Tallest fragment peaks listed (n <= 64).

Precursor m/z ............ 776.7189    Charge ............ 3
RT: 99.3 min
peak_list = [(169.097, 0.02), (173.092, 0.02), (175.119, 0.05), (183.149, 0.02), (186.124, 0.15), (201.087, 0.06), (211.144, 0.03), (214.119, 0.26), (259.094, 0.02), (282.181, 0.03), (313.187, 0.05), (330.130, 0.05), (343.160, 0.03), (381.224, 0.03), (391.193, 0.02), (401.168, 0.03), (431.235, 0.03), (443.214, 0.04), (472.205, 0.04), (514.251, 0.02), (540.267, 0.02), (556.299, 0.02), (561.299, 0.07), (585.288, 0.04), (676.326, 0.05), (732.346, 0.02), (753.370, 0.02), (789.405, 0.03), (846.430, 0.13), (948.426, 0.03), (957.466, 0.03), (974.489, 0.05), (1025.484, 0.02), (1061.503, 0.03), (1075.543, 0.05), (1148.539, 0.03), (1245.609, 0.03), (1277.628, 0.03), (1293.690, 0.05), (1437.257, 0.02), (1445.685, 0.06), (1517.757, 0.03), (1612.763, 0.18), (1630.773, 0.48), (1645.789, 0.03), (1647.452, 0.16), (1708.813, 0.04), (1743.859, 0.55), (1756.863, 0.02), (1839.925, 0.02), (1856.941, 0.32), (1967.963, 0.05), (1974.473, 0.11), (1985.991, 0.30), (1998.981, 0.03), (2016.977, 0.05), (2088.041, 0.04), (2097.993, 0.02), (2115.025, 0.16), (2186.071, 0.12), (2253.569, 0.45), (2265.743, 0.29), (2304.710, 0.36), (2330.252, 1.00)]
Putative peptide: AAAEELLQGEASAERLEEAANR
Conf.: high, 90%
Modified residues: none
Elemental formula: C95H158N30O38
Calculated monoisotopic mass: 2327.1353 Da
Precursor error: -0.2 ppm
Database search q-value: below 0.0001
Protein: Tubulin-specific chaperone C (Tbcc, M0R7S2)
Protein positions: 68-89
Protein's organism: Rattus norvegicus
Residues whose order the peaks leave open: Q8-G9, E10-A11, S12-E18, A19-N21
Assignments: 1743.859 y16, 1630.773 y15, 1856.941 y17, 1985.991 y18, 214.119 b3, 1612.763 y15-H2O, 2115.025 y19, 186.124 a3, 2186.071 y20, 201.087 AE internal, 1445.685 y13, 1967.963 y18-H2O, 330.130 AEE internal, 175.119 y1, 585.288 b6, 472.205 b5, 443.214 AEEL internal, 1245.609 y11, 343.160 b4, 431.235 y4, 401.168 AAEE internal, 173.092 AE-CO internal, 1839.925 y17-NH3, 2097.993 y19-NH3, 259.094 EE internal

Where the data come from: Species sampled: Rattus norvegicus. The proteins had been digested by trypsin. Data were collected on Q Exactive.